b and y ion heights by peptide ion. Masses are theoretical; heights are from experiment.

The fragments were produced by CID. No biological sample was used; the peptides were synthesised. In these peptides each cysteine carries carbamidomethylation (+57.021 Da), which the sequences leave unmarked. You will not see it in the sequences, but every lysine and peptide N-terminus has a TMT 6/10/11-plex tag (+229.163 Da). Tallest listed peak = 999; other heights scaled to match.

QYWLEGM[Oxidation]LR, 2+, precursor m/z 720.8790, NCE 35
	[949.498,999] b5
	[358.229,333] b1
	[492.260,333] y4
	[820.456,333] b4

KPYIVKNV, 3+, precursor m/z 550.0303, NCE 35
	[294.218,999] b1(2+)
	[688.456,825] y4
	[1061.656,825] y7
	[480.818,750] b4(2+)
	[530.352,675] b5(2+)
	[424.276,650] b3(2+)
	[587.428,625] b1
	[589.387,575] y3
	[342.744,300] b2(2+)
	[531.331,275] y7(2+)
	[708.981,250] b6(2+)
	[801.540,250] y5
	[482.805,50] y6(2+)
	[847.544,50] b3
	[960.628,50] b4
	[964.603,50] y6
	[1059.697,50] b5
	[401.273,25] y5(2+)

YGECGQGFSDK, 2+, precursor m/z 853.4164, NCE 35
	[1330.557,999] b10
	[376.276,719] y1
	[579.298,310] b3
	[1313.599,300] y10
	[782.425,290] y5
	[1127.535,290] y8
	[924.408,240] b6
	[1128.498,240] b8
	[967.505,190] y7
	[578.335,170] y3
	[393.234,130] b1
	[739.328,120] b4
	[981.430,100] b7
	[725.403,80] y4
	[796.350,80] b5
	[1215.530,80] b9
	[491.303,70] y2
	[450.255,60] b2
	[1256.578,50] y9
	[910.483,30] y6

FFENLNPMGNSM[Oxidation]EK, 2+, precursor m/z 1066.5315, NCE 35
	[994.520,999] b6
	[1138.543,589] y8
	[880.477,435] b5
	[767.393,282] b4
	[653.350,230] b3
	[1252.586,230] y9
	[910.450,179] y6
	[376.276,154] y1
	[1222.613,128] b8
	[377.239,102] b1
	[524.307,102] b2
	[853.429,102] y5
	[1479.713,102] y11
	[1480.709,102] b11
	[739.386,77] y4
	[1393.677,77] b10
	[1756.787,77] b13
	[505.318,51] y2
	[1041.491,51] y7
	[1091.572,51] b7
	[1279.634,51] b9
	[1365.670,51] y10
	[626.797,26] y9(2+)
	[652.354,26] y3
	[740.360,26] y11(2+)
	[1608.756,26] y12
	[1755.824,26] y13

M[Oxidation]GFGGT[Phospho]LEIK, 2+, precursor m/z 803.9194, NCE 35
	[731.486,999] y4
	[615.820,450] y9(2+)
	[489.360,330] y2
	[376.276,260] y1
	[618.402,150] y3
	[1118.479,150] b8
	[1231.563,150] b9
	[377.206,80] b1
	[581.295,80] b3
	[1026.543,80] y7
	[1230.633,80] y9
	[695.338,50] b5
	[638.317,30] b4
	[1173.612,30] y8
	[434.227,20] b2
	[876.352,20] b6
	[989.436,20] b7
	[912.500,10] y5

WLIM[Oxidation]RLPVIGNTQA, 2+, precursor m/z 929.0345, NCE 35
	[884.511,999] b13(2+)
	[799.431,441] y8
	[1058.638,349] b6
	[529.334,256] b2
	[642.418,256] b3
	[820.481,232] b12(2+)
	[416.250,209] b1
	[684.425,209] b9(2+)
	[1254.759,186] b8
	[1367.844,186] b9
	[603.310,139] y6
	[769.958,139] b11(2+)
	[945.554,139] b5
	[1215.651,116] y11
	[627.883,93] b8(2+)
	[712.936,93] b10(2+)
	[789.453,93] b4
	[912.515,93] y9
	[1068.616,93] y10
	[1328.735,93] y12
	[1441.820,93] y13
	[490.226,46] y5
	[578.349,46] b7(2+)
	[702.378,46] y7
	[1424.865,46] b10
	[1538.908,46] b11
	[1639.956,46] b12
	[721.413,23] y13(2+)

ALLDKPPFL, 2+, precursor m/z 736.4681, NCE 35
	[642.402,999] b4
	[830.534,909] y5
	[473.276,390] y4
	[670.921,380] b8(2+)
	[999.660,320] b5
	[500.334,240] b5(2+)
	[945.561,170] y6
	[414.291,160] b2
	[1058.645,150] y7
	[527.375,130] b3
	[301.207,120] b1
	[548.860,120] b6(2+)
	[1171.729,110] y8
	[376.223,50] y3
	[529.826,40] y7(2+)
	[279.170,20] y2
	[586.368,20] y8(2+)
	[597.387,20] b7(2+)